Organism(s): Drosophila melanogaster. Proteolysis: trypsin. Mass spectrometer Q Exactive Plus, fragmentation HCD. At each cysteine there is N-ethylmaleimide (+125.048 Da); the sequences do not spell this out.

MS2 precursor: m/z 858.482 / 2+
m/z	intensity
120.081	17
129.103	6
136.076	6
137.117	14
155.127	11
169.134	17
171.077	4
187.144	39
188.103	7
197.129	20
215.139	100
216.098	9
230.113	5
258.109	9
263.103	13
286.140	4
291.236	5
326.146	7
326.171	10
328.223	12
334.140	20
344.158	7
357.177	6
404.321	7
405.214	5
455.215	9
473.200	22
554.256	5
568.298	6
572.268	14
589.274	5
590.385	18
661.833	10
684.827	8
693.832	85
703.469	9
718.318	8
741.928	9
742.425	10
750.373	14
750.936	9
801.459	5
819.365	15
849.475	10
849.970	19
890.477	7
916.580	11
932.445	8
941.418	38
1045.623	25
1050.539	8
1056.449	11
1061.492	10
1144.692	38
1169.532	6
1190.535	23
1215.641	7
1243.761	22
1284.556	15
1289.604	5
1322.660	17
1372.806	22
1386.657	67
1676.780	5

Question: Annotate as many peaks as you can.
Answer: 155.127 = y_1, 291.236 = y_2, 404.321 = y_3, 590.385 = y_5, 703.469 = y_6, 916.580 = y_8, 1045.623 = y_9, 1144.692 = y_10, 1243.761 = y_11, 1372.806 = y_12, 750.936 = y_13(2+), 801.459 = y_14(2+), 216.098 = b_2, 344.158 = b_3, 473.200 = b_4, 572.268 = b_5, 137.117 = y_1-H2O, 741.928 = y_13-H2O(2+), 742.425 = y_13-NH3(2+), 326.146 = b_3-H2O, 554.256 = b_5-H2O, 188.103 = a_2, 849.475 = p-H2O(2+), 849.970 = p-NH3(2+), 357.177 = internal-QEV

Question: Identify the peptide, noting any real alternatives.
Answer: NTQEVVENVIGELK(+8.01)K(+8.01) (very high, 99%)

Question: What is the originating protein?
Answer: AT21416p (Past1, Q8T8W3), residues 16 to 30.

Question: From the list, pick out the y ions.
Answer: y1, y2, y3, y5, y6, y8, y9, y10, y11, y12, y13 and y14.

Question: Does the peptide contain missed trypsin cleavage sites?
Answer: None.